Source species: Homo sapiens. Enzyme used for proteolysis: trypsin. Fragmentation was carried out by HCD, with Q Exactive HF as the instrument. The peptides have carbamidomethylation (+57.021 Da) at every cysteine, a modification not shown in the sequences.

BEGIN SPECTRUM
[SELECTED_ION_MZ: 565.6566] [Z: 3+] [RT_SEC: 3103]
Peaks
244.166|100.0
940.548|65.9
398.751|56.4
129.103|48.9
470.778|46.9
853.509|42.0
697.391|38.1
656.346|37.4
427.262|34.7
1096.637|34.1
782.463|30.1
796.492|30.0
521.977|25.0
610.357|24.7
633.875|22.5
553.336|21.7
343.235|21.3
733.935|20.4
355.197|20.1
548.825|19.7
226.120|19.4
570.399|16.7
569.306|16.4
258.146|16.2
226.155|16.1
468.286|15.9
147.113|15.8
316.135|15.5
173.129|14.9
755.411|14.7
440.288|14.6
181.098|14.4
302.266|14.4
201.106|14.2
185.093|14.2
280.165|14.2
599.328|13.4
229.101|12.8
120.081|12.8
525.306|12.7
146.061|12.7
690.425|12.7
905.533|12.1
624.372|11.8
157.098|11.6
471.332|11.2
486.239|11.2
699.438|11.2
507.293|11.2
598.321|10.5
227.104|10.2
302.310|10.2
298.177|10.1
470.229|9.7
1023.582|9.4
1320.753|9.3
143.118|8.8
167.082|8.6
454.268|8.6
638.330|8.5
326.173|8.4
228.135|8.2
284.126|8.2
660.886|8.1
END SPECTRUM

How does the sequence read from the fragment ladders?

Precursor neutral mass is 1693.948 Da (m/z 565.6566, charge state 3+).

Start at 19.018 (water plus a proton) and follow the y series from the C-terminus:
y1 147.113: +128.095 = K
y2 244.166: +97.053 = P
y3 343.235: +99.069 = V
y4 471.332: +128.097 = K
y5 570.399: +99.067 = V
y6 699.438: +129.039 = E
y7 796.492: +97.054 = P
y8 853.509: +57.017 = G
y9 940.548: +87.039 = S
y? 1096.637: +156.089 = a gap that could be R, or G + V
Interval from the last y ion to the full peptide (MH+): 598.32 = residues left unassigned

The b series goes from the N-terminus, and its starting value is a proton (1.007):
b2 229.101: +228.094 = a gap that could be D + L/I, or E + V, or M + P, or N + N
b3 316.135: +87.034 = S
b5 486.239: +170.104 = a gap that could be A + V, or G + L/I
b6 599.328: +113.089 = L/I
b7 656.346: +57.018 = G
b8 755.411: +99.065 = V

Partial sequence: {228.094}S{170.104}LGVSGPEVKVPK. Leu and Ile weigh the same, so both are written L.

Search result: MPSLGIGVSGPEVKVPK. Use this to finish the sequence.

228.094 = MP (calculated 228.093)
170.104 = LG (calculated 170.106)
The whole peptide comes to 1693.944 Da, against 1693.948 measured.

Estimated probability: 99%
Assignments: 129.103 is y1-H2O | 147.113 is y1 | 157.098 is GV internal | 167.082 is PS-H2O internal | 185.093 is PS internal | 201.106 is a2 | 226.155 is y2-H2O | 227.104 is PE internal | 228.135 is GIG internal | 229.101 is b2 | 244.166 is y2 | 258.146 is SLG internal | 280.165 is PSL-H2O internal | 284.126 is GPE internal | 298.177 is PSL internal | 316.135 is b3 | 326.173 is PEV internal | 343.235 is y3 | 355.197 is PSLG internal | 398.751 is y7^2 | 427.262 is y8^2 | 454.268 is PEVK internal | 468.286 is PSLGI internal | 470.778 is y9^2 | 471.332 is y4 | 486.239 is b5 | 521.977 is y16^3 | 525.306 is PSLGIG internal | 548.825 is y11^2 | 553.336 is PEVKV internal | 570.399 is y5 | 599.328 is b6 | 633.875 is y13^2 | 638.330 is b7-H2O | 656.346 is b7 | 690.425 is y14^2 | 699.438 is y6 | 733.935 is y15^2 | 755.411 is b8 | 782.463 is y16^2 | 796.492 is y7 | 853.509 is y8 | 940.548 is y9 | 1096.637 is y11